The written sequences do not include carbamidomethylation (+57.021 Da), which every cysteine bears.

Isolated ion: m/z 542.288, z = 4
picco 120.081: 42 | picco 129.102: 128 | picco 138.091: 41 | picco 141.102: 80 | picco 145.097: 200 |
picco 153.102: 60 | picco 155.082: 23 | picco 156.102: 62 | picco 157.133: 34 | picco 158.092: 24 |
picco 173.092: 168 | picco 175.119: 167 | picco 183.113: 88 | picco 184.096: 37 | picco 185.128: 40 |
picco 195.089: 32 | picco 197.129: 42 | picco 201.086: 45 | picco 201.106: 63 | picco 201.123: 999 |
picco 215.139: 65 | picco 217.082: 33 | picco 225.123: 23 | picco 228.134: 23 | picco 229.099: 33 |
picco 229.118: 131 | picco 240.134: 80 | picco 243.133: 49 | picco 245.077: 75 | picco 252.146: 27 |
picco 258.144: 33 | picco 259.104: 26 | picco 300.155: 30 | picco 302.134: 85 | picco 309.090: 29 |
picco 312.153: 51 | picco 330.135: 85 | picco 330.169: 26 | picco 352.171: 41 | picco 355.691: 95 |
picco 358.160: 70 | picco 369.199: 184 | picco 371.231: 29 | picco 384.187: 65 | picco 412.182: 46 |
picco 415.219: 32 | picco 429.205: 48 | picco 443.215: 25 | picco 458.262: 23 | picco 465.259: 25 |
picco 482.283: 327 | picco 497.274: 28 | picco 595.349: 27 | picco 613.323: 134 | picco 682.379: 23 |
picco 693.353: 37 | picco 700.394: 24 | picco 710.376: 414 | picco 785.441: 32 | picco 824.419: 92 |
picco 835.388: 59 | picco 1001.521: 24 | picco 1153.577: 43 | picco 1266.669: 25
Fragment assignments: 175.119: y1 +R; 369.199: y3 +GH; 482.283: y4 +L; 613.323: y5 +M; 710.376: y6 +P; 355.691: y6²⁺; 824.419: y7 +N; 1153.577: y10 +SEI; 1266.669: y11 +L; 229.118: b2 +DL; 330.169: b3 +T; 158.092: y1-NH3; 352.171: y3-NH3; 465.259: y4-NH3; 693.353: y6-NH3; 312.153: b3-H2O; 201.123: a2; 145.097: int(TA-CO); 155.082: int(TA-H2O); 173.092: int(TA); 195.089: int(GH); 197.129: int(LT-H2O); 201.086: int(AE); 201.106: int(PM-CO); 215.139: int(LT); 217.082: int(SE); 225.123: int(EI-H2O); 228.134: int(IN); 229.099: int(PM); 240.134: int(EK-H2O); 243.133: int(EI); 258.144: int(EK); 302.134: int(TAE); 371.231: int(IEK); 415.219: int(LTAE); 443.215: int(AEIE); 458.262: int(EKLS)
Matches:
  DLTAEIEKLSEINPMLGHR [0.99]
Elemental formula: C93H156N26O31S; Calculated mass: 2165.1151 Da; Matched intensity: 75%; Cleavages seen: 10 of 18; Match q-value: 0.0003; Taxon: Treponema denticola; Stretches of unproven order: D1-L2, A4-K8, S10-I12, G17-H18

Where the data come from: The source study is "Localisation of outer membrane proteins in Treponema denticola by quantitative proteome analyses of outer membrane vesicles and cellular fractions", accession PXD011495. The sample comes from Treponema denticola ATCC 35405. Conditions of this sample: strain: ATCC 35405. Cleavage enzyme: trypsin. The instrument was Q Exactive.